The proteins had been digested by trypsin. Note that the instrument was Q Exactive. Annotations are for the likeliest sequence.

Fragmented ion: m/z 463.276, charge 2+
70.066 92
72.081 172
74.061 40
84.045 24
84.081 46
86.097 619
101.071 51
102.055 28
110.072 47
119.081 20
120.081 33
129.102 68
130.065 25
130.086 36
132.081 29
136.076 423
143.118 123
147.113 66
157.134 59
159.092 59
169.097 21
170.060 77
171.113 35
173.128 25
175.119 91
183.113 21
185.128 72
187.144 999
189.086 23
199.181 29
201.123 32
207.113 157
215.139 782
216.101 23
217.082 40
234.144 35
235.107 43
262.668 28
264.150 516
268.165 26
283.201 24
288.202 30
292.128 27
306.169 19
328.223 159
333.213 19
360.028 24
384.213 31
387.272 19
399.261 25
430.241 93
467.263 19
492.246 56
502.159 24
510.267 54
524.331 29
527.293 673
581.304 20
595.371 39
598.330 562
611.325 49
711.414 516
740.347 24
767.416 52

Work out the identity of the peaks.
y1 +R = 175.119, y4 +PSA = 430.241, y5 +P = 527.293, y5^2 = 264.150, y6 +A = 598.330, y7 +I = 711.414, b2 +TL = 215.139, b3 +I = 328.223, b4 +A = 399.261, y4-NH3^2 = 207.113, y5-NH3 = 510.267, y6-NH3 = 581.304, a1 = 74.061, a2 = 187.144, internal IA-CO = 157.134, internal AP = 169.097, internal IA = 185.128, Imm-P = 70.066, Imm-L/I = 86.097

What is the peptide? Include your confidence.
TLIAPPSAR
Conf.: 99%
Looks chimeric with: YAGLSEGDAHVIR (3+, m/z 463.24): b2 = 235.107, y2 = 288.202, b3 = 292.128, y3 = 387.272, b5 = 492.246, y4 = 524.331, y5 = 595.371, y7 = 767.416